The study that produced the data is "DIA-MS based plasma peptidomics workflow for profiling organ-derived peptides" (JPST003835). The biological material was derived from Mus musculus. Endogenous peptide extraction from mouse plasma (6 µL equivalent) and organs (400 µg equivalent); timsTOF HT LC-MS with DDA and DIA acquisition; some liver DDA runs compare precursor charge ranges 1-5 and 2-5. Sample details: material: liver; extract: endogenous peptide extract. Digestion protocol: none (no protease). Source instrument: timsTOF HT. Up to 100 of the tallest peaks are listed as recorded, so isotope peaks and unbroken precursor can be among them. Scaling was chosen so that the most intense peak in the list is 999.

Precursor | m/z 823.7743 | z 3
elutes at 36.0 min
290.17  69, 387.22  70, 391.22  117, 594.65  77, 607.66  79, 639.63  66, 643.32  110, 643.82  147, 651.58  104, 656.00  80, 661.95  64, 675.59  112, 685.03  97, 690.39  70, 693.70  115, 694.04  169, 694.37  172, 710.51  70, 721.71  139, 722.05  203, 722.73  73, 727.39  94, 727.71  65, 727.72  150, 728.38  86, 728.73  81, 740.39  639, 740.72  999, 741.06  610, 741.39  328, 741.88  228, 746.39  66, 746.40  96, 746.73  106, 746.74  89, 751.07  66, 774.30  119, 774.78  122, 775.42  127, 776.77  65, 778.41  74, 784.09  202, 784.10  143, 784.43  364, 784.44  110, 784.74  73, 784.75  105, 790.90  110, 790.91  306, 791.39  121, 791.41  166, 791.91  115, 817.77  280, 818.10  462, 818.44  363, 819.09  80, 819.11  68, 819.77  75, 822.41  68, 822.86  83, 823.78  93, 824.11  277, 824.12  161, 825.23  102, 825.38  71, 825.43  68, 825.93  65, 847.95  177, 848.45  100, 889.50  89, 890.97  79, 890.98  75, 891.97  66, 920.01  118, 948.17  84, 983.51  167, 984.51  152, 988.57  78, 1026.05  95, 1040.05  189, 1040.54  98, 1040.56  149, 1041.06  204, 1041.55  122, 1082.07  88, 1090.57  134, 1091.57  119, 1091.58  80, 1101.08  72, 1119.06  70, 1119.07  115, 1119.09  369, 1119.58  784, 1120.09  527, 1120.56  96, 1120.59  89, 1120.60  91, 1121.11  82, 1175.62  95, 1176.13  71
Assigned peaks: 290.17 -> y3, 391.22 -> y4, 889.50 -> y9, 988.57 -> y10, 643.32 -> b12^2, 790.91 -> b15^2, 890.97 -> b17^2, 983.51 -> b19^2, 1040.05 -> b20^2, 1090.57 -> b21^2, 1119.09 -> b22^2, 1175.62 -> b23^2, 1082.07 -> b21-17^2, 817.77 -> parent-18^3, 818.10 -> parent-17^3, 823.78 -> parent^3, 643.82 -> b12^2 iso1, 791.41 -> b15^2 iso1, 791.91 -> b15^2 iso2, 818.44 -> parent-17^3 iso1, 1040.56 -> b20^2 iso1, 1041.06 -> b20^2 iso2, 1041.55 -> b20^2 iso3, 1176.13 -> b23^2 iso1
Peptide call: GTIHFEQKASGEPVVLSGQITGLT (fairly high, 90%)
Error: +4.0 ppm
Bonds covered: 9 of 23
From protein: Superoxide dismutase [Cu-Zn] (Sod1, P08228)
Stretches of unproven order: G1-E12, P13-V14, L16-S17, G18-Q19